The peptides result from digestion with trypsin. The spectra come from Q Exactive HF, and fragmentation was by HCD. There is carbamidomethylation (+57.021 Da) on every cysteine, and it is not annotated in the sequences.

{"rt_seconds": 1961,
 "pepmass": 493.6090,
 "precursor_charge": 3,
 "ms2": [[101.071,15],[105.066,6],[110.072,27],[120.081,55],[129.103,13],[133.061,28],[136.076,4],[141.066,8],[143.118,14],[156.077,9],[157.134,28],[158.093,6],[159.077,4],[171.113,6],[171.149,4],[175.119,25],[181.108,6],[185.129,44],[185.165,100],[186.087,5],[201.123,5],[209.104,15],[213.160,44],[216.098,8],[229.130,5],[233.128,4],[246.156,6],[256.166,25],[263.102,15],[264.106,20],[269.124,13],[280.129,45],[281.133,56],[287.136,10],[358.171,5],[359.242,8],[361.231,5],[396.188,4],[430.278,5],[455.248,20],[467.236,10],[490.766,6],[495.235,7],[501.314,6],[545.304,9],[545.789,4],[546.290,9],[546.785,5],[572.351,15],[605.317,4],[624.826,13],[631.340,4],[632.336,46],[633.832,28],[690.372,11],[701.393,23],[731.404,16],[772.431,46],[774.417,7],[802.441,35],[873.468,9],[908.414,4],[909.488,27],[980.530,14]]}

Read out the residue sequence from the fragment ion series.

Neutral precursor mass: 1477.805 Da, from m/z 493.6090 at charge 3+.

y series, read from the C-terminus, starting from water plus a proton (19.018):
y1 175.119: +156.101 = R
y2 246.156: +71.037 = A
y3 359.242: +113.086 = L/I
y4 430.278: +71.036 = A
y5 501.314: +71.036 = A
y6 572.351: +71.037 = A
y7 701.393: +129.042 = E
y8 772.431: +71.038 = A
y9 909.488: +137.057 = H
y10 980.530: +71.042 = A
Interval from the last y ion to the full peptide (MH+): 498.28 = a stretch of undetermined residues

Result: <gap 498.28>AHAEAAALAR, incomplete where a mass is shown. L stands for leucine or isoleucine, which have the same mass.

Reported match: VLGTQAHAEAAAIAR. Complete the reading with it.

- VLGTQ: calculated 498.280, observed 498.28
Total: 1477.800 Da calculated, 1477.805 Da from the precursor.

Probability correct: 0.99
Fragment matches:
  185.17 a2
  772.43 y8
  213.16 b2
  185.13 int. AI
  157.13 int. AI-CO
  633.83 y13++
  909.49 y9
  110.07 imm. H
  256.17 int. AAI
  175.12 y1
  701.39 y7
  455.25 y9++
  101.07 imm. Q
  572.35 y6
  209.10 int. AH
  980.53 y10
  143.12 int. LG-CO
  269.12 int. GTQ-H2O
  624.83 y13-H2O++
  690.37 y14++
  287.14 int. GTQ
  141.07 int. GT-H2O
  359.24 y3
  181.11 int. AH-CO
  171.11 int. LG
  158.09 y1-NH3
  246.16 y2
  501.31 y5
  490.77 y10++
  229.13 y2-NH3
  358.17 int. GTQA
  430.28 y4
  159.08 int. GT
  605.32 y12++
  545.79 y11-H2O++